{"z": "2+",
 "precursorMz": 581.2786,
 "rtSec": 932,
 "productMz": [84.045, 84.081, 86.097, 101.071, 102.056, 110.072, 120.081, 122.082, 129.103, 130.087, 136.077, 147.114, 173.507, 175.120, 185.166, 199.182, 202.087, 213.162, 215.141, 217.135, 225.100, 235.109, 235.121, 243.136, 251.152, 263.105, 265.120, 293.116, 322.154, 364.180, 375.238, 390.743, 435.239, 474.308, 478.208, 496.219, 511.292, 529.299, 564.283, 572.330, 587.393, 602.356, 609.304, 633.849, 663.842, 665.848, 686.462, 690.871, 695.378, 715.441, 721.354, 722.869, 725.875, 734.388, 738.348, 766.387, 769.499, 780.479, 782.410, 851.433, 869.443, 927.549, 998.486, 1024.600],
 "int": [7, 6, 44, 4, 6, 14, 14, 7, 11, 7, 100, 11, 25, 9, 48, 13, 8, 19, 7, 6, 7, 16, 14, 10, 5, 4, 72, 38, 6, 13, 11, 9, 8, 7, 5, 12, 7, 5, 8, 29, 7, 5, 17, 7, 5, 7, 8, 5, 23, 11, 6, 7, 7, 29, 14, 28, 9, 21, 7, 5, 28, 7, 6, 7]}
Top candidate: YESSPSHIEL - 0.99
Modifications: none; Mass error: +6.6 ppm; Bonds covered: 5 of 9; Neutral mass: 1160.543 Da
Ion assignments: 511.292 -> y_4, 695.378 -> y_6, 782.410 -> y_7, 869.443 -> y_8, 998.486 -> y_9, 293.116 -> b_2, 243.136 -> y_2-H2O, 851.433 -> y_8-H2O, 265.120 -> a_2, 322.154 -> internal PSH, 435.239 -> internal PSHI, 564.283 -> internal PSHIE, 84.045 -> imm E-H2O, 86.097 -> imm L/I, 102.056 -> imm E, 110.072 -> imm H, 136.077 -> imm Y

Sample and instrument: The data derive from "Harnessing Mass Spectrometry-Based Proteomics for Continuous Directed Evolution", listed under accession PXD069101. The material is from Saccharomyces cerevisiae. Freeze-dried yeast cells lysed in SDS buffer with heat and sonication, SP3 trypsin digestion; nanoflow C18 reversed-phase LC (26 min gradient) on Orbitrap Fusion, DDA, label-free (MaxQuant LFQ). The sample: method: nano C18 LC, Orbitrap Fusion DDA, label-free. Cleavage enzyme: trypsin. The data were collected using HCD fragmentation.